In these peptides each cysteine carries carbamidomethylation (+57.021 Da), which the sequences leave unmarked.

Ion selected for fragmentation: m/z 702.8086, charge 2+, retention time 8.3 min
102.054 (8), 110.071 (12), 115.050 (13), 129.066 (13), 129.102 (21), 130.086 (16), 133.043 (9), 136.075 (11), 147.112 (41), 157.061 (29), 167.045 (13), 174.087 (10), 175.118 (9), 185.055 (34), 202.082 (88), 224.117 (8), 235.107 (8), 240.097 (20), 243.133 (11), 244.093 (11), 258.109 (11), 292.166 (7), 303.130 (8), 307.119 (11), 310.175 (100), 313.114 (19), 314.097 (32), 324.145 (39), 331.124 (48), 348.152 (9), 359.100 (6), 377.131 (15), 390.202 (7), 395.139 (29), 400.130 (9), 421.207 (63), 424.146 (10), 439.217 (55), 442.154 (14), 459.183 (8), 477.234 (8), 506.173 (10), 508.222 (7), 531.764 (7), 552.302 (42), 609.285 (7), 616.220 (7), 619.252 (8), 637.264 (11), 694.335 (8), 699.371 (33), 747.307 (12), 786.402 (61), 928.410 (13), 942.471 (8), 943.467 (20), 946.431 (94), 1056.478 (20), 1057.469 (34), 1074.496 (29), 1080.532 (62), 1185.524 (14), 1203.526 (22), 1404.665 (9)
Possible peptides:
1. SNEQCSFIEYK	99%
Mods: only the fixed ones
What each peak is:
m/z 102.054: imm. E
m/z 129.102: y1-H2O
m/z 130.086: y1-NH3
m/z 133.043: imm. C(cam)
m/z 136.075: imm. Y
m/z 147.112: y1
m/z 174.087: a2
m/z 185.055: b2-NH3
m/z 202.082: b2
m/z 235.107: SF internal
m/z 240.097: EQ-H2O internal
m/z 243.133: IE internal
m/z 244.093: NE internal
m/z 258.109: EQ internal
m/z 292.166: y2-H2O
m/z 303.130: a3
m/z 310.175: y2
m/z 313.114: b3-H2O
m/z 314.097: b3-NH3
m/z 331.124: b3
m/z 390.202: FIE internal
m/z 395.139: CSF internal
m/z 421.207: y3-H2O
m/z 439.217: y3
m/z 442.154: b4-NH3
m/z 459.183: b4
m/z 477.234: SFIE internal
m/z 508.222: CSFI internal
m/z 552.302: y4
m/z 699.371: y5
m/z 786.402: y6
m/z 946.431: y7
m/z 1056.478: y8-H2O
m/z 1057.469: y8-NH3
m/z 1074.496: y8
m/z 1185.524: y9-H2O
m/z 1203.526: y9

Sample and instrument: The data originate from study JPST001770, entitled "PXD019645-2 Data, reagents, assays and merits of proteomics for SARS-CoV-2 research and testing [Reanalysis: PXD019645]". Cleaved with trypsin. For these measurements the instrument was Orbitrap Fusion Lumos.